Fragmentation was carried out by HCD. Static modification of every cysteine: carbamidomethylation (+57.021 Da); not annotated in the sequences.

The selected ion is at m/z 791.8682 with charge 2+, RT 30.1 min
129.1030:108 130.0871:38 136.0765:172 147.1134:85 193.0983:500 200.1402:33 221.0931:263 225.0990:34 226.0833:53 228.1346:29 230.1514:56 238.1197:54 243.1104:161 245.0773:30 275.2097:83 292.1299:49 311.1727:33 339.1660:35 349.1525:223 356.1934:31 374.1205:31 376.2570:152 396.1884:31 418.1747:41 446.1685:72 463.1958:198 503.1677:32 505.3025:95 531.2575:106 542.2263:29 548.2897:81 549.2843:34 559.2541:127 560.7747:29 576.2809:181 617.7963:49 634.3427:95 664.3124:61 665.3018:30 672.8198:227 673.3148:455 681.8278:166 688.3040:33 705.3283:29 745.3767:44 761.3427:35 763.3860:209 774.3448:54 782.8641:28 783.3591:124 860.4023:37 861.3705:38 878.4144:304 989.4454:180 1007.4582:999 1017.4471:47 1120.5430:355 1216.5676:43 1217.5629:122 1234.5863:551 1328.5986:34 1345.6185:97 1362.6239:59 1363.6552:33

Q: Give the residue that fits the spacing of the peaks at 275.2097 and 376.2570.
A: Here the gap is 101.0473, a match for threonine (T) with its residue mass of 101.0477.

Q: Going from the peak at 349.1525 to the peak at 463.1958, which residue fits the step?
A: Measured gap 114.0433 versus residue mass 114.0429: a match to asparagine (N).

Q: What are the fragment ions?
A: y1 +K = 147.1134, y2 +K = 275.2097, y3 +T = 376.2570, y4 +E = 505.3025, y5 +E = 634.3427, y6 +E = 763.3860, y7 +D = 878.4144, y8 +E = 1007.4582, y9 +I = 1120.5430, y9 2+ = 560.7747, y10 +N = 1234.5863, y10 2+ = 617.7963, y11 2+ +Q = 681.8278, b2 +GY = 221.0931, b3 +Q = 349.1525, b4 +N = 463.1958, b5 +I = 576.2809, b6 +E = 705.3283, y1-H2O = 129.1030, y1-NH3 = 130.0871, y6-H2O = 745.3767, y7-H2O = 860.4023, y8-H2O = 989.4454, y10-H2O = 1216.5676, y10-NH3 = 1217.5629, y11-NH3 = 1345.6185, y11-H2O 2+ = 672.8198, y11-NH3 2+ = 673.3148, b4-NH3 = 446.1685, b5-NH3 = 559.2541, a2 = 193.0983, precursor-H2O 2+ = 782.8641, precursor-NH3 2+ = 783.3591, internal NI-CO = 200.1402, internal NI = 228.1346, internal TK = 230.1514, internal QN = 243.1104, internal ED = 245.0773, internal YQ = 292.1299, internal QNI = 356.1934, internal EDE = 374.1205, internal EDEE = 503.1677, imm(Y) = 136.0765

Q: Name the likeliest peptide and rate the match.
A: {"GYQNIEDEEETKK": "secure"}

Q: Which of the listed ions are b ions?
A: b2, b3, b4, b5 and b6.

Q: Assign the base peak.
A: m/z 1007.4582 is due to y8, that is, the last 8 residues (EDEEETKK), charge 1+.

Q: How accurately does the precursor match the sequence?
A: The m/z calculates to 791.8652, so the error is +3.8 ppm.

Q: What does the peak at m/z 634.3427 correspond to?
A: Assignment for m/z 634.3427: y5, i.e. the last 5 residues (EETKK), charge 1+.